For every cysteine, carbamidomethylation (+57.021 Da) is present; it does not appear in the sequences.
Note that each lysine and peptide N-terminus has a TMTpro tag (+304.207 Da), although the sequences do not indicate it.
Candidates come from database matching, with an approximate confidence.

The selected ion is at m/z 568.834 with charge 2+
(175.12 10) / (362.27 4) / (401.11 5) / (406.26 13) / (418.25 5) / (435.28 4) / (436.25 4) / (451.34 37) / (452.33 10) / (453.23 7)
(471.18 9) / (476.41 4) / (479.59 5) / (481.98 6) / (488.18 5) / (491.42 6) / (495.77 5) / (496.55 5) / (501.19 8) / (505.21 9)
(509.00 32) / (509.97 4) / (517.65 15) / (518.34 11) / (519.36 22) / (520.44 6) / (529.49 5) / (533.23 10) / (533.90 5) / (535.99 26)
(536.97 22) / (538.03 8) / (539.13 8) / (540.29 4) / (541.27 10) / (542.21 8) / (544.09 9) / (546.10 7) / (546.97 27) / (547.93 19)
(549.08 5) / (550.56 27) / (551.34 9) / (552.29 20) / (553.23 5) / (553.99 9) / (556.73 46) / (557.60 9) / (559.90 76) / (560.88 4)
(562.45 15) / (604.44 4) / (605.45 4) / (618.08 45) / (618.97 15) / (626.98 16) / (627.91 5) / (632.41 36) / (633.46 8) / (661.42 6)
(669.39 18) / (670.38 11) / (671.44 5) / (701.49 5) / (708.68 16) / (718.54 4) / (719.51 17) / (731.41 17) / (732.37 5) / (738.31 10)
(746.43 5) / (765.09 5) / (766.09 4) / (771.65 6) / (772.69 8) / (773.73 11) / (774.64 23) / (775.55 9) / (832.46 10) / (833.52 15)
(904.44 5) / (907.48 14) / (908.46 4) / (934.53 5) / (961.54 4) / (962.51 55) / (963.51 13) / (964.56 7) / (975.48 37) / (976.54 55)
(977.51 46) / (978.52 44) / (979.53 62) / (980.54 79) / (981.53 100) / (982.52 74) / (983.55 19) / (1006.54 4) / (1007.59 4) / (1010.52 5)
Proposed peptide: TLLSNER
Certainty: 0.98
Also possible: none
Monoisotopic mass: 1135.6522 Da
Backbone bonds with an ion: 6 of 6
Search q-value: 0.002
Protein: Mitochondrial nucleoid-associated protein 1 (MTNAP1, Q9BSJ5)
Position in protein: 244-250
Taxon: Homo sapiens
Observed mass: 1135.653 Da
Peak annotations: 175.12 = y1 | 401.11 = y3-NH3 | 406.26 = b1 | 418.25 = y3 | 488.18 = y4-NH3 | 491.42 = a2 | 501.19 = b2-H2O | 505.21 = y4 | 519.36 = b2 | 520.44 = b2 M+1 | 559.90 = precursor-H2O++ | 604.44 = a3 | 618.08 = y5 | 618.97 = y5 M+1 | 632.41 = b3 | 633.46 = b3 M+1 | 701.49 = b4-H2O | 719.51 = b4 | 731.41 = y6 | 732.37 = y6 M+1 | 833.52 = b5 | 962.51 = b6 | 963.51 = b6 M+1

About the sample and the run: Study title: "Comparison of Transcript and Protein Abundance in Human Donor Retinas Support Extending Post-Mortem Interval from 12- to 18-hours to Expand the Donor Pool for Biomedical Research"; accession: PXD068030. Sample species: Homo sapiens. Experimental condition: material: retina (macular punch inferior to fovea); mixed in multiplex: post-mortem interval 12 h and 18 h, 7 donors; fraction: high pH fraction 22% acetonitrile. The peptides come from proteins digested with trypsin. Instrument used: Orbitrap Eclipse. Fragmentation used: CID. The fragment scans are low resolution (about ±0.5 m/z).